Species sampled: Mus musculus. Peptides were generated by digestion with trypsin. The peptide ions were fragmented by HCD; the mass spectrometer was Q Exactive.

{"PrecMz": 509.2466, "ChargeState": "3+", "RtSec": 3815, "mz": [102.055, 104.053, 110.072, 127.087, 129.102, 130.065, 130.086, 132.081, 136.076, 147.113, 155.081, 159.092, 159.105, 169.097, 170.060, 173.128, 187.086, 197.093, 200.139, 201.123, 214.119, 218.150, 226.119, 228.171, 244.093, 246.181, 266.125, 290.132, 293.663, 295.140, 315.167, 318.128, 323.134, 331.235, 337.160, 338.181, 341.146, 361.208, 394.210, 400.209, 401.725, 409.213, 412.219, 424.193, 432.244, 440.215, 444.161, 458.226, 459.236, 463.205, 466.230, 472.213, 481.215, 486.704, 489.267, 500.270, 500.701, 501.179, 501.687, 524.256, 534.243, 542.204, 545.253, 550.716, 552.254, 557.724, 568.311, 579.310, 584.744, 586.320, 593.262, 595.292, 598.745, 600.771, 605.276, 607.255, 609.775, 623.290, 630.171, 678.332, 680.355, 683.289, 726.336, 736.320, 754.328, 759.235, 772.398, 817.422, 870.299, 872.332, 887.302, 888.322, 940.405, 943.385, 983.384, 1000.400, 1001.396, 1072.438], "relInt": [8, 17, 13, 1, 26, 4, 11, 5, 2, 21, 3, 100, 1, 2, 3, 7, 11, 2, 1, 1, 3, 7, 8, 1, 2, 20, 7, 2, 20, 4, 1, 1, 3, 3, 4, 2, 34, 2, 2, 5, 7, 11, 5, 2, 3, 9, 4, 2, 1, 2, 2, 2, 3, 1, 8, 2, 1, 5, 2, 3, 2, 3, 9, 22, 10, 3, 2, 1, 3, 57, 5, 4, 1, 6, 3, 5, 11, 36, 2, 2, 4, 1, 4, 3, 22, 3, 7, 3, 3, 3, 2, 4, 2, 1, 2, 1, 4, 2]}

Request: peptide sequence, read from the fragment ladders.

The precursor is at m/z 509.2466, its charge is 3+, and its neutral mass is 1524.718 Da.

Series: y; read from: C-terminus; start: water plus a proton (19.018):
y1 147.113: +128.095 = K
y2 246.181: +99.068 = V
y3 361.208: +115.027 = D
y4 432.244: +71.036 = A
y5 489.267: +57.023 = G
y6 586.320: +97.053 = P
y7 772.398: +186.078 = W
Last y ion to MH+: 753.33 = a gap (residues unknown)

The b-ion series, read from the N-terminus, with a start of 1.007 (one proton):
b? 266.125: +265.118 = maybe H + Q; order not shown
b? 337.160: +71.035 = A
b? 424.193: +87.033 = S
b? 481.215: +57.022 = G
b? 552.254: +71.039 = A
b? 623.290: +71.036 = A
b? 754.328: +131.038 = M
b? 940.405: +186.077 = W

Together the steps give [265.118 Da]ASGAAMWPGADVK, with each open stretch written as its mass.

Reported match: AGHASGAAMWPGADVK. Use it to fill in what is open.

AGH accounts for the 265.118 gap (calc. 265.117).
Total: 1524.714 Da calculated, 1524.718 Da from the precursor.

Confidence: 99%
What each peak is: 104.053 (imm(M)); 110.072 (imm(H)); 127.087 (internal-PG-CO); 129.102 (y1-H2O+); 130.086 (y1-NH3+); 147.113 (y1+); 155.081 (internal-PG); 159.092 (imm(W)); 226.119 (internal-PGA); 228.171 (y2-H2O+); 244.093 (internal-GAD); 246.181 (y2+); 266.125 (b3+); 290.132 (internal-MW-CO); 293.663 (y6++); 318.128 (internal-MW); 337.160 (b4+); 341.146 (internal-PGAD); 361.208 (y3+); 424.193 (b5+); 432.244 (y4+); 440.215 (internal-PGADV); 463.205 (b6-H2O+); 481.215 (b6+); 489.267 (y5+); 524.256 (a7+); 534.243 (b7-H2O+); 552.254 (b7+); 568.311 (y6-H2O+); 586.320 (y6+); 595.292 (y12++); 605.276 (b8-H2O+); 623.290 (b8+); 726.336 (a9+); 736.320 (b9-H2O+); 754.328 (b9+); 772.398 (y7+); 940.405 (b10+)